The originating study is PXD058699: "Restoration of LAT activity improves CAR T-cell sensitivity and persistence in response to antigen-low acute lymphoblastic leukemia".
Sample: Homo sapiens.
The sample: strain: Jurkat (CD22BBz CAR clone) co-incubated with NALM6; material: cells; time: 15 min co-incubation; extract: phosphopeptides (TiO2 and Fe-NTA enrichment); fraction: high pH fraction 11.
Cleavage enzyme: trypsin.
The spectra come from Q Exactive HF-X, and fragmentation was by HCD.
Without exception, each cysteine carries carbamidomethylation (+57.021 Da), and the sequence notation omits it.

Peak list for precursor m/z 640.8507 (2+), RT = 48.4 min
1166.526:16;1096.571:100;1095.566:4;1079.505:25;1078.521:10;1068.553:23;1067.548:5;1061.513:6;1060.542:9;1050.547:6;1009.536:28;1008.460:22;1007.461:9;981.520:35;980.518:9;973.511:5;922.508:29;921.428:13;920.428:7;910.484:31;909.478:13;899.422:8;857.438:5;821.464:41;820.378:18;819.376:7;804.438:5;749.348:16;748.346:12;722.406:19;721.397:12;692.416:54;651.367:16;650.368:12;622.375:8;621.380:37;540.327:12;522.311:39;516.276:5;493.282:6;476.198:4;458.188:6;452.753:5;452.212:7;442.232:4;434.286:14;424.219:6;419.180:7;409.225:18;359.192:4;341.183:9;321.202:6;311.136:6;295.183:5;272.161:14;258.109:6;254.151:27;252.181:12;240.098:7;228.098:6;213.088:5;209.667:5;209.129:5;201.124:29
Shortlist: {"AISSTEAVLNNR(+6.02)": "99%"}
Modifications: a heavy SILAC label on R12
Chemical formula: C46[13C]6H91N17O20
Calculated monoisotopic mass: 1279.6828 Da
Precursor error: +3.2 ppm
Backbone bonds with an ion: 9 of 11
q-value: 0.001
Measured neutral mass: 1279.687 Da
Stretches of unproven order: A1-I2, N11-R12
Annotation: 1096.571 -> y10, 692.416 -> y6, 821.464 -> y7, 522.311 -> y4, 621.380 -> y5, 201.124 -> int IS, 922.508 -> y8, 1009.536 -> y9, 254.151 -> b3-H2O, 409.225 -> y3, 272.161 -> b3, 341.183 -> b4-H2O, 804.438 -> y7-NH3, 452.753 -> y8-H2O^2, 295.183 -> y2, 359.192 -> b4, 442.232 -> b5-H2O